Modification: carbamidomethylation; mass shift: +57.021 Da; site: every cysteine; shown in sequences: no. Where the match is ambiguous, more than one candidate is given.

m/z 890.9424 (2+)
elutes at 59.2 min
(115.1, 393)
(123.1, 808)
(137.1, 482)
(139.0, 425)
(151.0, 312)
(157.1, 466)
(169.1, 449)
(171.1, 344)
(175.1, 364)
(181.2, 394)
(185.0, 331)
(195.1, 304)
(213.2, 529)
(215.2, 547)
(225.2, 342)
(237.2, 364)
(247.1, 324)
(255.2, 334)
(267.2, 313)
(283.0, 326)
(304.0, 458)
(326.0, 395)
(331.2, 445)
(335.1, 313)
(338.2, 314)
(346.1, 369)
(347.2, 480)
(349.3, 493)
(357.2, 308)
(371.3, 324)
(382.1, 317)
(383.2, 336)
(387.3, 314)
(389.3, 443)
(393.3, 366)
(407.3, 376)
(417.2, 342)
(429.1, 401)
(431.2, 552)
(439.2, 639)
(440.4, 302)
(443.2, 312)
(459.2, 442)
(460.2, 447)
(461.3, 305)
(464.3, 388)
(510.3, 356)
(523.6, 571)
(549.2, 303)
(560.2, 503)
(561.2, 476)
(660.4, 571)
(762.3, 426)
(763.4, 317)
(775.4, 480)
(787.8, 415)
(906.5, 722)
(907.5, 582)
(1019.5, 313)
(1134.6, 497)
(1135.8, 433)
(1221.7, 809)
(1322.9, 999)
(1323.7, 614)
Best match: [Gln->pyro-Glu]-QYAITSDIMDTVIATR [0.99]
Mods: cyclisation to pyroglutamate on the N-terminus | Molecular formula: C77H125N19O27S | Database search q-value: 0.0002 | Protein match: Phospho-2-dehydro-3-deoxyheptonate aldolase, Trp-sensitive (aroH, P57224) | Residues the ladder does not order: Q1-A3, T11-V12, A14-T15
Peak identities:
* 175.1 = y1 +R
* 347.2 = y3 +AT
* 460.2 = y4 +I
* 660.4 = y6 +TV
* 775.4 = y7 +D
* 906.5 = y8 +M
* 1019.5 = y9 +I
* 510.3 = y9^2
* 1134.6 = y10 +D
* 1221.7 = y11 +S
* 346.1 = b3 +[Gln->pyro-Glu]-QYA
* 459.2 = b4 +I
* 560.2 = b5 +T
* 762.3 = b7 +SD
* 157.1 = y1-H2O
* 247.1 = a2
* 1135.8 = y10 iso1

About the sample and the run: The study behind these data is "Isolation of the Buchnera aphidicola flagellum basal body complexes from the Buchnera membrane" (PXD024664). Sample: Buchnera aphidicola str. APS (Acyrthosiphon pisum). Sample details: strain: APS (symbiont of Acyrthosiphon pisum); material: Buchnera cells isolated from pea aphids; host: Acyrthosiphon pisum line LSR1, 4th instar. The peptides come from proteins digested with trypsin. The experiment used Orbitrap Fusion as its mass spectrometer. MS2 resolution: low (0.5 m/z tolerance).